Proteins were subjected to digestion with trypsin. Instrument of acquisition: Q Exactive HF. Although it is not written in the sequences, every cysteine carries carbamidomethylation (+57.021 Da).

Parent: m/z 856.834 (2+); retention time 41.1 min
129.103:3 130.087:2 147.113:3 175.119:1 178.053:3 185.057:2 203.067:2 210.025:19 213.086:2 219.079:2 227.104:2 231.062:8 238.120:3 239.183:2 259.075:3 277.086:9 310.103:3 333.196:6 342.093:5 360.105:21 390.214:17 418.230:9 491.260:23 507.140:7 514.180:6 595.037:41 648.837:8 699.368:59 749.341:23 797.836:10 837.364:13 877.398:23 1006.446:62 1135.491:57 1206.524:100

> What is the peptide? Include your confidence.
- DDEM(+15.99)AEEQEETGWK 0.99

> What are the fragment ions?
y1-18 = 129.103, y1-17 = 130.087, y1 = 147.113, a2 = 203.067, internal-M(+15.99)A = 219.079, b2 = 231.062, internal-EM(+15.99)-18 = 259.075, internal-EM(+15.99) = 277.086, y2 = 333.196, b3-18 = 342.093, b3 = 360.105, y3 = 390.214, y4 = 491.260, b4 = 507.140, b5-64 = 514.180, y6 = 749.341, y7 = 877.398, y8 = 1006.446, y9 = 1135.491, y10 = 1206.524

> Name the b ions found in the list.
b2, b3 and b4.

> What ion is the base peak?
m/z 1206.524 is labelled y10, which refers to the last 10 residues (AEEQEETGWK), charge 1+.

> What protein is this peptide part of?
Transmembrane 9 superfamily member (CHLRE_16g675958v5, A0A2K3CTZ8), residues 226 to 239.